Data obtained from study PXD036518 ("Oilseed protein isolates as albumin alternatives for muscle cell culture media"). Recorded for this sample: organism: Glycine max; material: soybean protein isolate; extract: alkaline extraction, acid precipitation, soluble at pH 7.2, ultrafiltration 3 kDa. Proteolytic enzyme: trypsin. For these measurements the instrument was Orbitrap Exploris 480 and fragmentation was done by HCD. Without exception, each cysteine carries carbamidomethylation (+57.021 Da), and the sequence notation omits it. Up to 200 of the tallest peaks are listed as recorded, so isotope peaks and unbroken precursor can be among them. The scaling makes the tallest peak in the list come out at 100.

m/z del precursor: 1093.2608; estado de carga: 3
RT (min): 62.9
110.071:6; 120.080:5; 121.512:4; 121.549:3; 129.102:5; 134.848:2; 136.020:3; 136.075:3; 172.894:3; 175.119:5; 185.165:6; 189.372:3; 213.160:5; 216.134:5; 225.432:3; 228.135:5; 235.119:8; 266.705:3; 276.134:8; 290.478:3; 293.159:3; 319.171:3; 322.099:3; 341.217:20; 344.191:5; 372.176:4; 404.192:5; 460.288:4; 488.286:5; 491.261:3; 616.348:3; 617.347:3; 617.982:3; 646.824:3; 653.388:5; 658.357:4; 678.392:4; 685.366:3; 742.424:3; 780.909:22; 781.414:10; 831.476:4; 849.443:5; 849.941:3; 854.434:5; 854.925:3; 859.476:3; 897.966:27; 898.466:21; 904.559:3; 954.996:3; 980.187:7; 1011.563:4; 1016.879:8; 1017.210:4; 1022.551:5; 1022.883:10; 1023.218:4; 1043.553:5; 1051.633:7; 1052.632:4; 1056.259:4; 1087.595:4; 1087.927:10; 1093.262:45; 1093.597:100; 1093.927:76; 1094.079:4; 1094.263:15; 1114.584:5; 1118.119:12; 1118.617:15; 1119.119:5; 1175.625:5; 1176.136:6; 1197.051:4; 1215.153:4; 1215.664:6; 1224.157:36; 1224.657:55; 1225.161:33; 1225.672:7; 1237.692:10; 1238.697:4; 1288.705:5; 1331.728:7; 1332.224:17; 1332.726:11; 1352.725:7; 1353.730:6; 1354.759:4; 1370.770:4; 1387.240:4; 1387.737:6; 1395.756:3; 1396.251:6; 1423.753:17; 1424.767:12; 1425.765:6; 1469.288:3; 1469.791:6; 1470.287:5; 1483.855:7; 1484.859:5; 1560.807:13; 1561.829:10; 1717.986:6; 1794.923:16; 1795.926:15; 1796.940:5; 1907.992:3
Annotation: y_1 +R at 175.119 | y_3 +SG at 319.171 | y_6 +FVL at 678.392 | y_8 +LL at 904.559 | y_9 +F at 1051.633 | y_11 +AD at 1237.692 | y_12 +D at 1352.725 | y_13 +A at 1423.753 | y_14 +H at 1560.807 | y_14++ at 780.909 | y_15++ +H at 849.443 | y_16 +P at 1794.923 | y_16++ at 897.966 | y_17 +L at 1907.992 | y_20++ +TIL at 1118.119 | y_21++ +N(deam) at 1175.625 | y_22++ +P at 1224.157 | y_24++ +SK at 1331.728 | y_25++ +Q at 1395.756 | y_26++ +F at 1469.288 | y_27+++ +Q at 1022.551 | b_2 +IV at 213.160 | b_3 +Q at 341.217 | b_4 +F at 488.286 | b_5 +Q at 616.348 | b_7 +SK at 831.476 | b_9 +PN(deam) at 1043.553 | b_12 +TIL at 1370.770 | b_13 +L at 1483.855 | b_13++ at 742.424 | b_15 +PH at 1717.986 | b_15++ at 859.476 | y_22-H2O++ at 1215.153 | y_25-NH3++ at 1387.240 | b_6-H2O at 685.366 | a_2 at 185.165 | a_4 at 460.288 | prec-NH3+++ at 1087.595 | prec+++ at 1093.262 | int(SK) at 216.134 | int(VQ) at 228.135 | int(PH) at 235.119 | int(QF) at 276.134 | int(QSK) at 344.191 | int(PHH) at 372.176 | int(QFQ) at 404.192 | int(FQSK) at 491.261 | int(PN(deam)TILL) at 653.388 | Imm-H at 110.071 | Imm-F at 120.080 | b_5 13C at 617.347 | y_14++ 13C at 781.414 | y_15++ 13C at 849.941 | y_16++ 13C at 898.466 | y_27+++ 13C at 1022.883 | y_27+++ 13C2 at 1023.218 | y_9 13C at 1052.632 | prec-NH3+++ 13C at 1087.927 | prec+++ 13C at 1093.597 | prec+++ 13C2 at 1093.927 | prec+++ 13C3 at 1094.263 | y_20++ 13C at 1118.617 | y_20++ 13C2 at 1119.119 | y_21++ 13C at 1176.136 | y_22-H2O++ 13C at 1215.664 | y_22++ 13C at 1224.657 | y_22++ 13C2 at 1225.161 | y_22++ 13C3 at 1225.672 | y_11 13C at 1238.697 | y_24++ 13C at 1332.224 | y_24++ 13C2 at 1332.726 | y_12 13C at 1353.730 | y_25-NH3++ 13C at 1387.737 | y_25++ 13C at 1396.251 | y_13 13C at 1424.767 | y_13 13C2 at 1425.765 | y_26++ 13C at 1469.791 | y_26++ 13C2 at 1470.287 | b_13 13C at 1484.859 | y_16 13C at 1795.926 | y_16 13C2 at 1796.940
Leading candidate: IVQFQSKPN(deam)TILLPHHADADFLLFVLSGR, very strong, 99%
PTMs: deamidation on N9 | Calculated monoisotopic mass: 3276.7659 Da | Error: -1.6 ppm | Bonds covered: 19 of 28 | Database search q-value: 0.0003